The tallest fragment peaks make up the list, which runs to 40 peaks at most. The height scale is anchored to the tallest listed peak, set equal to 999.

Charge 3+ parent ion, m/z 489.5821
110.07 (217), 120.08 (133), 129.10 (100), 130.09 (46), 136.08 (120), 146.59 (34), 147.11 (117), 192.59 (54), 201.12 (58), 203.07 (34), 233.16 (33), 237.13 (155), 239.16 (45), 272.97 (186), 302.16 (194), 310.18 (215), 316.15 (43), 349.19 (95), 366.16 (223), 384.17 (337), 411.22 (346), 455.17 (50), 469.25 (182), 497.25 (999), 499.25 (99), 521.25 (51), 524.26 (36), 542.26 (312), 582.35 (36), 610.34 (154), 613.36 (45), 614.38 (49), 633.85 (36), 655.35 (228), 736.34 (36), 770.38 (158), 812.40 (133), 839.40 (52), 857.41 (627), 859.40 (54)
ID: HVM[Oxidation]LLSDLMTYK (prob. 99%)
Mods: oxidation on M3
Elemental formula: C65H107N15O19S2
Theoretical neutral mass: 1465.7309 Da
Error: -4.4 ppm
Share of listed intensity explained: 79%
Backbone bonds with an ion: 10 of 11
Source protein: DNA-directed RNA polymerase III subunit RPC1 (POLR3A, O14802)
Residues: 1286-1297
Organism: Homo sapiens
Order taken from the database: H1-V2
Explained peaks:
b4	497.25
y7	857.41
y3	411.22
b3	384.17
y4	542.26
y5	655.35
b3-H2O	366.16
imm. H	110.07
y2	310.18
y6	770.38
b2	237.13
b5	610.34
b7	812.40
imm. Y	136.08
y1	147.11
y1-H2O	129.10
b6++	349.19
int LS	201.12
b3++	192.59
y7-H2O	839.40
y1-NH3	130.09
int LSD	316.15
y4-H2O	524.26
int SD	203.07

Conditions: The sample under study is from Homo sapiens. Enzyme: trypsin. Ion dissociation was performed by HCD.